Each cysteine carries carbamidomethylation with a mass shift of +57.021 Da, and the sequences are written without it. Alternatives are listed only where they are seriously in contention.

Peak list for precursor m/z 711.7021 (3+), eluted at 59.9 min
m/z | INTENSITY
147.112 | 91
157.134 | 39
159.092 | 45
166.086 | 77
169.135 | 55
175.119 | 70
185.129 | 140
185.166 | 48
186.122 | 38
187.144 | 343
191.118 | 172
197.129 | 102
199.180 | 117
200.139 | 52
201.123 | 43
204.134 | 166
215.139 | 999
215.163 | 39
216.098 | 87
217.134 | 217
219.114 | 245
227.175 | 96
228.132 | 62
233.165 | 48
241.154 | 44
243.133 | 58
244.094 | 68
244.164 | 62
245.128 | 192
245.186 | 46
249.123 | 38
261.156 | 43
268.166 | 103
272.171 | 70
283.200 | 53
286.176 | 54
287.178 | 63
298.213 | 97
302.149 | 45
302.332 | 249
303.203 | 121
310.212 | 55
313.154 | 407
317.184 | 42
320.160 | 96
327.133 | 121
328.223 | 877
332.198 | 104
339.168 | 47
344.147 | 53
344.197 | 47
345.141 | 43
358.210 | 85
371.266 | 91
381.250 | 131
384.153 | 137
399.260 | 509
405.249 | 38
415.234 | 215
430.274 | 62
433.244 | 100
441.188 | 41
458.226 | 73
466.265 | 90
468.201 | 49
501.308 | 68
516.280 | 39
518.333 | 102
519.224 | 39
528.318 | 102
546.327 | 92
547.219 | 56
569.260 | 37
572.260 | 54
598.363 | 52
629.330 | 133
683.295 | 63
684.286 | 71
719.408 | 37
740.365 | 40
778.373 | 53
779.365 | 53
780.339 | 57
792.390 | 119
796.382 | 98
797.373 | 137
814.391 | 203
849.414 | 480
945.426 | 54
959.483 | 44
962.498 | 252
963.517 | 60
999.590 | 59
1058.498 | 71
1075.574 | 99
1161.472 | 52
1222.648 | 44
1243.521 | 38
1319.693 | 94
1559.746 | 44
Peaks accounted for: y1 (147.112), y2 (204.134), y3 (303.203), y4 (466.265), y5 (629.330), y6 (792.390), y7 (849.414), y8 (962.498), y9 (1075.574), y10 (1222.648), y11 (1319.693), b2 (243.133), b7 (814.391), y2-H2O (186.122), y3-NH3 (286.176), b3-H2O (339.168), b4-H2O (468.201), b5-H2O (569.260), b6-H2O (683.295), b6-NH3 (684.286), b7-H2O (796.382), b7-NH3 (797.373), a2 (215.139), int YVG (320.160), int NET (345.141), int IPF (358.210), int GYY (384.153), int LNET (458.226), int PFLLG (528.318), int GYYY (547.219)
Plausible peptides:
- ELNETNIPFLLGYYYVGK, probability 0.99
Modified residues: none
Elemental formula: C102H149N21O29
Monoisotopic mass: 2132.0830 Da
Precursor error: +0.7 ppm
Intensity explained: 36%
Measured neutral mass: 2132.084 Da
Residues the ladder does not order: E1-L2, N3-I7

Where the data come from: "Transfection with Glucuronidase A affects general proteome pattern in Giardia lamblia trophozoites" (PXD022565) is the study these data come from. The sample derives from Giardia duodenalis assemblage B. The study tests how stable transfection with a plasmid expressing a foreign gene (E. coli glucuronidase A, GusA, with a puromycin resistance marker) changes the whole proteome of Giardia lamblia WBC6 trophozoites. Untransfected and GusA-transfected trophozoites were compared by label-free shotgun proteomics with three biological replicates each and three repeat injections. The sample: strain: WBC6; material: trophozoites; genotype: wild type (untransfected); medium: modified TYI-S-33. Enzyme used for proteolysis: trypsin. Instrument: Q Exactive HF; fragmentation: HCD.